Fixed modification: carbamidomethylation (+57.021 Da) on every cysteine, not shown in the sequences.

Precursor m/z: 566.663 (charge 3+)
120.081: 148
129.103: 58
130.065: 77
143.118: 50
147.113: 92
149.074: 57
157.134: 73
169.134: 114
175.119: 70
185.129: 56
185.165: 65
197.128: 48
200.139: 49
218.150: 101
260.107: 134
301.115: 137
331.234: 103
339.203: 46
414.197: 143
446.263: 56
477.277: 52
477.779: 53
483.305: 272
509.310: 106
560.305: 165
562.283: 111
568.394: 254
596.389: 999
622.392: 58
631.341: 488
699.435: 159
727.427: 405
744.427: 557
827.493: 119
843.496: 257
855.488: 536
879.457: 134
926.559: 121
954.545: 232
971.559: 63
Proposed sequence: RGLVGLMQVLANDLAK
How sure: 0.99
Molecular formula: C74H132N22O21S; Backbone bonds with an ion: 11 of 15; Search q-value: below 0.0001; Source protein: Dehydrogenase (FRAAL0356, Q0RTR6); Protein positions: 204-219; Organism: Frankia alni; Precursor neutral mass: 1696.967 Da; Order not shown by the fragments: R1-G5
Annotated peaks:
120.081: 148 unassigned
129.103: 58 y1-H2O
130.065: 77 unassigned
143.118: 50 unassigned
147.113: 92 y1
149.074: 57 unassigned
157.134: 73 int. LA-CO
169.134: 114 unassigned
175.119: 70 unassigned
185.129: 56 int. LA
185.165: 65 unassigned
197.128: 48 unassigned
200.139: 49 y2-H2O
218.150: 101 y2
260.107: 134 int. MQ
301.115: 137 int. AND
331.234: 103 y3
339.203: 46 unassigned
414.197: 143 int. LAND
446.263: 56 y4
477.277: 52 y9-H2O 2+
477.779: 53 b9 2+
483.305: 272 b5
509.310: 106 unassigned
560.305: 165 y5
562.283: 111 unassigned
568.394: 254 a6
596.389: 999 b6
622.392: 58 unassigned
631.341: 488 y6
699.435: 159 a7
727.427: 405 b7
744.427: 557 y7
827.493: 119 a8
843.496: 257 y8
855.488: 536 b8
879.457: 134 unassigned
926.559: 121 unassigned
954.545: 232 unassigned
971.559: 63 y9

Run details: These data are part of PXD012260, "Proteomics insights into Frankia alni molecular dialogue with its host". Organism: Frankia alni ACN14a. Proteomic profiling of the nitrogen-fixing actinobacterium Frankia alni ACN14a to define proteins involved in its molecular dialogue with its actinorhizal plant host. The sample: strain: ACN14a. Protease for the digest: trypsin. Spectra from Q Exactive.